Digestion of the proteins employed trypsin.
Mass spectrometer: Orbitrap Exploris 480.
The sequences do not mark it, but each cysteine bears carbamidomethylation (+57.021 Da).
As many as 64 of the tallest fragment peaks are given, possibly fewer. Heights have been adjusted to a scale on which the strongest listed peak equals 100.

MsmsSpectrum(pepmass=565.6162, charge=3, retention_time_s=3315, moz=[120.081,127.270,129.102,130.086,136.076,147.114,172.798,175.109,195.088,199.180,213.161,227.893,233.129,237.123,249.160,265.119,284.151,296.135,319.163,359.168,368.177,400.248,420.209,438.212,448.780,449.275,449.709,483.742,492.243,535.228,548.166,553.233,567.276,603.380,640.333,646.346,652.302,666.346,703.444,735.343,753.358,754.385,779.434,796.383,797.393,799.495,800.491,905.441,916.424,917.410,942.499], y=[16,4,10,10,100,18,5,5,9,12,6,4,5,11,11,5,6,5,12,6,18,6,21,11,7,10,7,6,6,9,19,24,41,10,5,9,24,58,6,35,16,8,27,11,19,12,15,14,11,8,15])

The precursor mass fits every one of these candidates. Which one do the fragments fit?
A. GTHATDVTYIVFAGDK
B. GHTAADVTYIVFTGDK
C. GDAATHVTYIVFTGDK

GHTAADVTYIVFTGDK, candidate B. Looking at matched b and y ions, we get 3 for A, 14 for B and 12 for C.

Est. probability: 99%
Matched peaks: 136.076 (imm. Y); 666.346 (y6); 567.276 (y5); 735.343 (b8-H2O); 779.434 (y7); 553.233 (b6); 652.302 (b7); 420.209 (y4); 147.114 (y1); 368.177 (b8-H2O++); 753.358 (b8); 120.081 (imm. F); 942.499 (y8); 319.163 (y3); 237.123 (int(TY-CO)); 438.212 (b5); 916.424 (b9); 129.102 (y1-H2O); 130.086 (y1-NH3); 535.228 (b6-H2O); 195.088 (b2); 449.709 (b9-H2O++); 213.161 (int(IV)); 296.135 (b3); 265.119 (int(TY))